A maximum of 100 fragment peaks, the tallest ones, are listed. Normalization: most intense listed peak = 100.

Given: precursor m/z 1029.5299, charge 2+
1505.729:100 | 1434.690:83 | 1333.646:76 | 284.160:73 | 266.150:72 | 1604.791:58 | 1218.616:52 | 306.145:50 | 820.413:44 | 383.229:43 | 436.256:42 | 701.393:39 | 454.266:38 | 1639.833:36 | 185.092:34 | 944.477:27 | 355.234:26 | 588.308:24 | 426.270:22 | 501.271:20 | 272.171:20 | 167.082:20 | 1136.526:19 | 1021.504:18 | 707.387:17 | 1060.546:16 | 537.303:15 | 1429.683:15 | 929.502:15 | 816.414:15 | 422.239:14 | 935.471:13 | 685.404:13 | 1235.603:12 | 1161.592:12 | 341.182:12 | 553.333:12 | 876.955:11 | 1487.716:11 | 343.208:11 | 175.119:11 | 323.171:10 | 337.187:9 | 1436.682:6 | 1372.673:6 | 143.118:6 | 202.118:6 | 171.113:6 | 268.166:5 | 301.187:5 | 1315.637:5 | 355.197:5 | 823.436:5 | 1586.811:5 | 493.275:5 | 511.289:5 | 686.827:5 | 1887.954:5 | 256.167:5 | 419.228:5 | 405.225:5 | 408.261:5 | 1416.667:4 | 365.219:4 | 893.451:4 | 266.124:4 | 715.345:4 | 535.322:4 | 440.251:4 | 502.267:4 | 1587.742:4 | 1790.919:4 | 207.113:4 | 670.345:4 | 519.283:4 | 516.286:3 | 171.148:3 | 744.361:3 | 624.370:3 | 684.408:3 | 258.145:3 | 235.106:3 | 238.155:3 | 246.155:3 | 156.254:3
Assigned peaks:
ion	m/z
y1+ +R	175.12
y2+ +A	246.16
y7+	707.39
y9+ +AD	893.45
y11+ +GA	1021.50
y12+ +D	1136.53
y13+ +V	1235.60
y14+ +H	1372.67
y14++	686.83
y15+ +G	1429.68
y15++	715.35
y17+ +PL	1639.83
y17++	820.41
y18++ +L	876.96
b3+ +AAY	306.15
b4+ +L	419.23
b5+ +P	516.29
b8+ +LGH	823.44
b10++ +VD	519.28
b13-H2O+	1218.62
b14-H2O+	1333.65
int(PLG)	268.17
int(PLGH)	405.23
Proposed peptide: AAYLPLGHVDGAADLFGSGAR
Reliability: probable
Also possible: none
Molecular formula: C92H140N26O28
Calculated monoisotopic mass: 2057.0330 Da
Mass error: +5.9 ppm
Share of listed intensity explained: 28%
Backbone bonds with an ion: 12 of 20
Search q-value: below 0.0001
Organism: Paracoccus denitrificans
Measured neutral mass: 2057.045 Da
Residues the ladder does not order: A1-Y3, G11-A12, A13-D14, L15-G19

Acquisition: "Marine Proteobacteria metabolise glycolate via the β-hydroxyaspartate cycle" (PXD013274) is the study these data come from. Derived from Paracoccus denitrificans PD1222. Conditions of this sample: strain: PD1222; material: cells; time: mid-exponential phase; extract: SDS lysate, tryptic peptides (SP3). Cleavage enzyme: trypsin. The instrument used was Q Exactive.